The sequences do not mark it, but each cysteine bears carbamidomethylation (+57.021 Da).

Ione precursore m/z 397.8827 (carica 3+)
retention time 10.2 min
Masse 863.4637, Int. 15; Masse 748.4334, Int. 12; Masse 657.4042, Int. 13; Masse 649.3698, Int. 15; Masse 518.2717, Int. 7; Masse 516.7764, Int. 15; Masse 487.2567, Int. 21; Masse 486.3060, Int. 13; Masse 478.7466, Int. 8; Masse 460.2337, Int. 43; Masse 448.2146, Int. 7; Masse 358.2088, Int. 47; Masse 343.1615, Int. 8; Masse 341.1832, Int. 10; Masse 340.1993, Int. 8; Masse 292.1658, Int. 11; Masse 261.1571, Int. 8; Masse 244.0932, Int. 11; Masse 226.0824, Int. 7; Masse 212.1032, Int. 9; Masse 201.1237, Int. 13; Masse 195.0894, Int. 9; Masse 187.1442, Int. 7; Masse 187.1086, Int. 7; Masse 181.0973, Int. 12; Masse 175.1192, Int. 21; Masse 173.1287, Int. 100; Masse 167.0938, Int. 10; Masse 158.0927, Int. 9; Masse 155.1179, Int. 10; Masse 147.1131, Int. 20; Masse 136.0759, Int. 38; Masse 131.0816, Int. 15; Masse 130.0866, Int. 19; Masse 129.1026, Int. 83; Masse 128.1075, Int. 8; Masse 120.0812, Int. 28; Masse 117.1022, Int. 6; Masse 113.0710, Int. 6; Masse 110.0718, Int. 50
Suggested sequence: TVQDVYKPNK (near certain)
Mods: none | Molecular formula: C53H86N14O17 | Precursor mass error: -2.7 ppm | Intensity explained: 63% | Bond coverage: 8 of 9 | Protein match: Sulfate adenylyltransferase (MET3, P08536) | Position in protein: 116-125 | Protein's organism: Saccharomyces cerevisiae | Precursor neutral mass: 1190.626 Da | Specificity: one end was not made by the enzyme | Order not fixed by the main ion series: T1-V2
Annotation: y_1 147.1131; y_2 261.1571; y_2(2+) 131.0816; y_3 358.2088; y_4 486.3060; y_5 649.3698; y_6 748.4334; y_7 863.4637; b_2 201.1237; y_1-H2O 129.1026; y_1-NH3 130.0866; y_3-H2O 340.1993; y_3-NH3 341.1832; y_8-H2O(2+) 487.2567; a_2 173.1287; internal PN 212.1032; internal QD 244.0932; internal YK 292.1658; internal VQD 343.1615; imm Y 136.0759

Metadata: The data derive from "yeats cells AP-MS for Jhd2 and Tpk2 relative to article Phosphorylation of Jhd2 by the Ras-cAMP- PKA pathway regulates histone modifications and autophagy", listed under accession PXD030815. The sample was obtained from Saccharomyces cerevisiae. Sample details: material: affinity-purified protein complexes from cell lysate; medium: YPD rich medium; time: grown to OD600 1.0; extract: anti-FLAG or IgG bead affinity purification, on-bead trypsin digest. The digestion used trypsin. The mass spectrometer used was Q Exactive HF, with HCD as the fragmentation method.